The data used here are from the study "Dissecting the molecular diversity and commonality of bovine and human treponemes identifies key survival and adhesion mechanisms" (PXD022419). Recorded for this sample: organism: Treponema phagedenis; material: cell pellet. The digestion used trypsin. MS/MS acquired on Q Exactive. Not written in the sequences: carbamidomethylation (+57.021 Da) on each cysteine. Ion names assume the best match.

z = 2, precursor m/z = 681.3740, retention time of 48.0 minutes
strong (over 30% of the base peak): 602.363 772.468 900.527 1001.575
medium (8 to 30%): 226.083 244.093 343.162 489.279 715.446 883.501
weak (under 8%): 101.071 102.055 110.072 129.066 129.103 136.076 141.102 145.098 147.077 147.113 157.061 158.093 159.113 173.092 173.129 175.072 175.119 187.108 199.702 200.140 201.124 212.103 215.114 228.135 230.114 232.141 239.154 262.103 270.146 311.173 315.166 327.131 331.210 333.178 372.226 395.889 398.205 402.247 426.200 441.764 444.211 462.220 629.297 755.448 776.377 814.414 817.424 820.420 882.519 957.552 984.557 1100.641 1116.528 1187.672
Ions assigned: 175.119 y1; 232.141 y2; 331.210 y3; 402.247 y4; 489.279 y5; 602.363 y6; 715.446 y7; 772.468 y8; 900.527 y9; 1001.575 y10; 1100.641 y11; 1187.672 y12; 175.072 b2; 262.103 b3; 462.220 b5; 158.093 y1-17; 215.114 y2-17; 755.448 y8-17; 882.519 y9-18; 883.501 y9-17; 441.764 y9-18^2; 984.557 y10-17; 157.061 b2-18; 244.093 b3-18; 343.162 b4-18; 444.211 b5-18; 147.077 a2; 159.113 int SV-28; 173.129 int VT-28; 187.108 int SV; 201.124 int VT; 212.103 int TQ-18; 228.135 int AVG; 230.114 int TQ; 315.166 int SAVG; 101.071 immonium Q
Top hit: SSSVTQGIISAVGR, secure
Mods: none | Chemical formula: C56H100N18O21 | Error: +1.8 ppm | Explained intensity: 84% | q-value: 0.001 | From protein: Do family serine endopeptidase (FUT82_02860, A0A0B7GXS8) | Neutral mass: 1360.733 Da | Termini: one end was not made by the enzyme